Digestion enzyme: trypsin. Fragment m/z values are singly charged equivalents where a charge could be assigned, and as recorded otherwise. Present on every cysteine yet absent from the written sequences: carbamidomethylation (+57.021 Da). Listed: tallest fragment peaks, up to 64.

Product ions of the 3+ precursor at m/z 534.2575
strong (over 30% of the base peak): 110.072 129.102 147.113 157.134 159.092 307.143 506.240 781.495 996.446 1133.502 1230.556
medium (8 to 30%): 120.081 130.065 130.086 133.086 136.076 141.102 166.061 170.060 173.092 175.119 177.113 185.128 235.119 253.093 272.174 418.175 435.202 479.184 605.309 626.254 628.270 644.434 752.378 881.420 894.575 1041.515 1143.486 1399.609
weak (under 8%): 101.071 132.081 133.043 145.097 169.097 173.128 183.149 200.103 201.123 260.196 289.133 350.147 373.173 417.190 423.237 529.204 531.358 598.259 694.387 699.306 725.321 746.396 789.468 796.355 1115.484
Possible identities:
* ALWPHDEFVAQCK | confident, 99%
PTMs: only the fixed ones; Calculated monoisotopic mass: 1599.7504 Da; Error: +0.2 ppm; Backbone bonds with an ion: 9 of 12; Measured neutral mass: 1599.751 Da
What each peak is: 1133.502 y9+, 157.134 a2+, 159.092 imm. W, 1230.556 y10+, 506.240 y4+, 307.143 y2+, 110.072 imm. H, 147.113 y1+, 129.102 y1-H2O+, 120.081 imm. F, 1399.609 y11-NH3+, 235.119 int. PH, 185.128 b2+, 130.086 y1-NH3+, 881.420 y7+, 418.175 y3-NH3+, 253.093 int. HD, 752.378 y6+, 626.254 int. PHDEF, 435.202 y3+, 725.321 int. PHDEFV, 101.071 imm. Q, 133.043 imm. C(cam), 1115.484 y9-H2O+, 350.147 int. PHD, 417.190 y3-H2O+, 529.204 int. HDEF, 200.103 int. AQ, 289.133 y2-H2O+